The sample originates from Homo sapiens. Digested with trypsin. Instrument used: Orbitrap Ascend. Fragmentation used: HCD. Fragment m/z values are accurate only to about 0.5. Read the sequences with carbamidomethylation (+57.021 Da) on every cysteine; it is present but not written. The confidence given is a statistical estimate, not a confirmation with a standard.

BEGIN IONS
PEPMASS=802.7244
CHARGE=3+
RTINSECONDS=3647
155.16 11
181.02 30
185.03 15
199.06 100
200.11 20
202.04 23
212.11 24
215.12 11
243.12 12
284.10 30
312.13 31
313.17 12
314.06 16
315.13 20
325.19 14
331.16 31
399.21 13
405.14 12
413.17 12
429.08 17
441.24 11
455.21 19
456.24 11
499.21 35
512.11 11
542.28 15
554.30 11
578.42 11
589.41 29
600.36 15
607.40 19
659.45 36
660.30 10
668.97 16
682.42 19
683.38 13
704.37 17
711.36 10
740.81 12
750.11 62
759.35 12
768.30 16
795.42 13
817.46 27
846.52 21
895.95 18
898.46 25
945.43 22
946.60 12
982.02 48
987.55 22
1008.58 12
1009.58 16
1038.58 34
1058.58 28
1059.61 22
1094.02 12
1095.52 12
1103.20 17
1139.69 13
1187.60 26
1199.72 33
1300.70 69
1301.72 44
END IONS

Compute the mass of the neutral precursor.
2405.151 Da [(m/z − 1.00728) × 3].

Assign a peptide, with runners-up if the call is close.
SNELGDVGVHCVLQGLQTPSCK[Label:13C(6)15N(2)]
Chance of being right: 99%

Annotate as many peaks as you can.
y1 = 155.16, b2-NH3 = 185.03, b2 = 202.04, b3-NH3 = 314.06, y2 = 315.13, b3 = 331.16, y4 = 499.21, y5 = 600.36, y15 2+ = 846.52, y16 2+ = 895.95, y8 = 898.46, y18 2+ = 982.02, b10 or y9-H2O = 1008.58, y19 2+ = 1038.58, y20 2+ = 1103.20, y10 = 1139.69

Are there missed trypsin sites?
None present.